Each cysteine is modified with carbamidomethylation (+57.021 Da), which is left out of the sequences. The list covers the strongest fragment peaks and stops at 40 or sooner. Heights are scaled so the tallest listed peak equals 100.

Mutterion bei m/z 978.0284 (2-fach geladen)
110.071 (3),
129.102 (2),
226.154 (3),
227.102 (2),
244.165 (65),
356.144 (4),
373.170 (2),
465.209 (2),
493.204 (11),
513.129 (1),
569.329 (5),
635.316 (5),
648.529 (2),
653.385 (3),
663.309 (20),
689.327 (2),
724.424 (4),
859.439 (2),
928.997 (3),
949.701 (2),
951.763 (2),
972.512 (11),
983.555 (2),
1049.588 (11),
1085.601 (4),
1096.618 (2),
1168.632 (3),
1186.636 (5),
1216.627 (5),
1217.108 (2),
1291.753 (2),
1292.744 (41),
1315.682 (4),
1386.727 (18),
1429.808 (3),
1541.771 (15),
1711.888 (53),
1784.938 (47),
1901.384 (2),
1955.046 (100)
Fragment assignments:
1955.046	p
244.165	y2
1711.888	b16
1784.938	y16
1292.744	y12
663.309	b6
1386.727	b13
493.204	internal PEEH
972.512	b9
635.316	a6
1186.636	b11
569.329	y5
1085.601	b10
356.144	internal PEE
1315.682	b12
1429.808	y13
1168.632	b11-18
653.385	internal PVLLTE
110.071	immonium H
226.154	y2-18
227.102	internal PE
129.102	y1-18
689.327	internal PEEHPV
1096.618	y10
859.439	b8
Putative peptide: VAPEEHPVLLTEAPLN(deam)PK, 99%
Modified residues: deamidation on N16; Formula: C89H143N21O28; Monoisotopic mass: 1954.0411 Da; Mass error: +0.6 ppm; Share of listed intensity explained: 88%; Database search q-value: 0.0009

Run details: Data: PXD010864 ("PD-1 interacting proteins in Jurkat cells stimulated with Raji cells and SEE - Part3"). The specimen is from Homo sapiens. Recorded for this sample: strain: Jurkat T cells with Raji B cells; material: cell lysate; extract: Strep-Tactin affinity purification of PD-1 complexes. The sample was digested using trypsin. Spectra from Orbitrap Fusion Lumos. Where isotope peaks gave a fragment's charge, it was converted to its singly charged m/z.